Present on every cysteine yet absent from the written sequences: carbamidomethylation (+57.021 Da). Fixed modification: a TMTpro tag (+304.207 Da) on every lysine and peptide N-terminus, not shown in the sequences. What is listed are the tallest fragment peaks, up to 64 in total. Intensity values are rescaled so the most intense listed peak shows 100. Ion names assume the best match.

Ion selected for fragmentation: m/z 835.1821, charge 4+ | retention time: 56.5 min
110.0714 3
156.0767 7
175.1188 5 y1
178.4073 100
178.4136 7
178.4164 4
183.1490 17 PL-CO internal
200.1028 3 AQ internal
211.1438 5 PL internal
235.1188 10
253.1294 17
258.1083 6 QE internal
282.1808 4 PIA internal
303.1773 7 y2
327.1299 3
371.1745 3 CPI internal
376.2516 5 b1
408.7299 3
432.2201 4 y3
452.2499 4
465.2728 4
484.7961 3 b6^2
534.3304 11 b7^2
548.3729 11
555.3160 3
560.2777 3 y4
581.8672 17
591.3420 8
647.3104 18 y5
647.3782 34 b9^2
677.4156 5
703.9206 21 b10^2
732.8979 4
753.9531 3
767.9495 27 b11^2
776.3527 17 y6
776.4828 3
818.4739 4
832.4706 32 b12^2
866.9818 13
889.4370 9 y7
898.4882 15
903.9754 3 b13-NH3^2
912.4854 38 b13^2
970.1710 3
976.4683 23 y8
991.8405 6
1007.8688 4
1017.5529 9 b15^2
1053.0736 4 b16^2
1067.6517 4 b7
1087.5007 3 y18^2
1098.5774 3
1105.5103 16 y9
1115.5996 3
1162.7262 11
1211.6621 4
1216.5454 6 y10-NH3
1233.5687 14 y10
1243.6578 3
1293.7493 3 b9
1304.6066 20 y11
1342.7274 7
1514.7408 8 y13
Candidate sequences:
* APLRPEVPEIQECPIAQESLESQEQR - 99%
Modifications: only the fixed ones
Share of listed intensity explained: 57%
Bond coverage: 20 of 25
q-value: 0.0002
Precursor neutral mass: 3336.699 Da

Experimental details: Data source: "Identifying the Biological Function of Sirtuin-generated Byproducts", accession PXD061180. Organism of origin: Homo sapiens. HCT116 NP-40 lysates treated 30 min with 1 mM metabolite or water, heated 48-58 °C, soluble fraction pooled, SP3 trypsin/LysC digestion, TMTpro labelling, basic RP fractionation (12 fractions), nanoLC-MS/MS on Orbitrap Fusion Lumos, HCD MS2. Sample details: strain: HCT116; material: cell lysate; extract: soluble fraction after 48-58 °C heat gradient; multiplexed treatments: water control, O-acetyl-ADP-ribose, ADP-ribose, nicotinamide, NAD, AMP (1 mM each). Cleavage enzyme: trypsin. Which instrument and fragmentation? Orbitrap Fusion Lumos and HCD.